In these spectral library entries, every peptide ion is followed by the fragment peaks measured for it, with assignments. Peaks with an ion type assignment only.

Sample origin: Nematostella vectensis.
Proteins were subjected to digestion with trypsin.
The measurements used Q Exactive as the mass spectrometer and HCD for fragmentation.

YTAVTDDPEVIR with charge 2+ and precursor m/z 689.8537
136.076	61	immonium Y
173.093	11	TA internal
175.121	17	y_1+
237.124	48	a_2+
247.108	68	b_2-H2O+
265.119	27	b_2+
318.146	76	b_3-H2O+
336.156	27	b_3+
613.369	100	y_5+
728.399	24	y_6+
843.421	26	y_7+
944.471	94	y_8+
1043.546	31	y_9+
1114.579	43	y_10+
How sure: confident, 99%

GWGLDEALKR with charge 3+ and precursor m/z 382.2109
84.045	5	immonium E-H2O
84.082	6	immonium K-NH3
86.097	100	immonium L/I
143.118	53	GL-CO internal
159.092	5	immonium W
171.113	18	GL internal
175.120	15	y_1+
216.114	41	a_2+
244.109	16	b_2+
245.078	6	DE internal
286.141	6	GLD internal
299.688	5	y_5-H2O++
308.692	5	y_5++
366.207	13	y_6++
416.300	9	y_3+
451.260	24	y_8++
487.337	16	y_4+
616.379	10	y_5+
731.407	32	y_6+
How sure: confident, 99%

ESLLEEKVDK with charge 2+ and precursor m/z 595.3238
84.082	9	immonium K-NH3
86.097	100	immonium L/I
102.056	5	a_1+
129.103	16	y_1-H2O+
130.087	5	y_1-NH3+
147.113	14	y_1+
189.087	6	a_2+
199.072	12	b_2-H2O+
217.083	9	b_2+
262.141	5	y_2+
312.156	15	b_3-H2O+
330.166	8	b_3+
586.315	17	precursor-H2O++
729.374	7	y_6-H2O+
747.391	36	y_6+
860.477	17	y_7+
973.552	6	y_8+
How sure: confident, 98%

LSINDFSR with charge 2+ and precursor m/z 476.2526
86.097	100	immonium L/I
120.081	13	immonium F
173.129	13	a_2+
175.119	3	y_1+
201.124	10	b_2+
228.134	3	IN internal
409.223	5	y_3+
524.247	6	y_4+
638.290	18	y_5+
751.374	11	y_6+
838.406	9	y_7+
How sure: confident, 99%